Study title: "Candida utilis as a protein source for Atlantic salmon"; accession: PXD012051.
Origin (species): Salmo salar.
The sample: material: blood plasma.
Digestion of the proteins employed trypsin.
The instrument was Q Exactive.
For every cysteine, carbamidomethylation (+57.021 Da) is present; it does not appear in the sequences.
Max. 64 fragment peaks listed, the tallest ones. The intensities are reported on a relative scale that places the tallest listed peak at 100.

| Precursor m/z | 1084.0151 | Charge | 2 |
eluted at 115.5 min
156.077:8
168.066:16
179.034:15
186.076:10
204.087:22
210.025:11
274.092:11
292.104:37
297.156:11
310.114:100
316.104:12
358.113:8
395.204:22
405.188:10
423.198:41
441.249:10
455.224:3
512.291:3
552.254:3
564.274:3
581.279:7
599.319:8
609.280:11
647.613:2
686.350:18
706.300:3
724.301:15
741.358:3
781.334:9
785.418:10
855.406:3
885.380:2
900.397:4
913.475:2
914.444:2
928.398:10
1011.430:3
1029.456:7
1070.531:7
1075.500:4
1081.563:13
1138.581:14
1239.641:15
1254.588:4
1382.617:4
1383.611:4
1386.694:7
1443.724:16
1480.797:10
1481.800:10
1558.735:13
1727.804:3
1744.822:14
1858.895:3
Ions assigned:
- b3-H2O+, 292.104
- int PAQ, 297.156
- b3+, 310.114
- a4+, 395.204
- b4-H2O+, 405.188
- b4+, 423.198
- y3+, 441.249
- y4+, 512.291
- int DHLW, 552.254
- a5+, 581.279
- y5+, 599.319
- b5+, 609.280
- y6+, 686.350
- b6-H2O+, 706.300
- b6+, 724.301
- b14++, 741.358
- b7+, 781.334
- y7+, 785.418
- a8+, 900.397
- y8+, 913.475
- b8+, 928.398
- b9-H2O+, 1011.430
- b9+, 1029.456
- prec-NH3++, 1075.500
- y10+, 1081.563
- y11+, 1138.581
- y12+, 1239.641
- b13+, 1382.617
- b13+ M+1, 1383.611
- y13+, 1386.694
- y14+, 1443.724
- y15+, 1558.735
- y16-NH3+, 1727.804
- y16+, 1744.822
Leading candidate: GDHLWN[Deamidated]GFTGPAQVSSAFFK (prob. 99%)
PTMs: deamidation on N6 | Molecular formula: C101H139N25O29 | Calculated mass: 2166.0171 Da | Cleavages seen: 14 of 19 | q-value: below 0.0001 | Protein match: Hemopexin (hpxb, A0A1S3MVQ2) | Residues: 69-88 | Observed mass: 2166.016 Da